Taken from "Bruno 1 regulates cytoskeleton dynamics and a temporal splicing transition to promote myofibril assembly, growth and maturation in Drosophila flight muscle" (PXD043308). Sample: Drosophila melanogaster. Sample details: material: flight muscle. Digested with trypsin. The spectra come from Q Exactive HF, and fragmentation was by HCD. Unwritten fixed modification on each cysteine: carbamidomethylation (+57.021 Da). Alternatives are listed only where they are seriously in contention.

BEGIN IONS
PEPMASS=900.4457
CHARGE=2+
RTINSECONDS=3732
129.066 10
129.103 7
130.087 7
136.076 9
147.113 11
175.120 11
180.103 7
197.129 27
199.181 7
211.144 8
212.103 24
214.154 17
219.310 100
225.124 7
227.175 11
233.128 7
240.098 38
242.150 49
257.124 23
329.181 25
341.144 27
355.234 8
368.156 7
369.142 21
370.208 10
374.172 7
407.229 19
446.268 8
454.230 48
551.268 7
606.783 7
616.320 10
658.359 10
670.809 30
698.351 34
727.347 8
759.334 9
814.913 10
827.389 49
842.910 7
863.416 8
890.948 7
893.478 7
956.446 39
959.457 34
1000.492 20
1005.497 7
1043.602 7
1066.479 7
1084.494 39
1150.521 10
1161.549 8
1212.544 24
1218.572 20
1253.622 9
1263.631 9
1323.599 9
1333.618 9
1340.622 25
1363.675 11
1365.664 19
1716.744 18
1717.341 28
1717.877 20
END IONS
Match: LPNEPFEEQQQLQLS
Estimated confidence: 98%
Elemental formula: C79H122N20O28
Theoretical neutral mass: 1798.8737 Da
Precursor error: +1.7 ppm
Explained intensity: 32%
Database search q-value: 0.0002
Protein match: Large ribosomal subunit protein mL39 (mRpL39, Q9VUJ0)
Location: 319-333
Assignments: b2 = 211.144; b4 = 454.230; b6 = 698.351; b7 = 827.389; b8 = 956.446; b9 = 1084.494; b10 = 1212.544; b11 = 1340.622; y3-H2O = 329.181; b9-H2O = 1066.479; b11-NH3 = 1323.599; internal-PNE = 341.144; internal-LQL = 355.234; internal-QQL = 370.208; internal-EPF = 374.172; internal-PFEEQQ = 759.334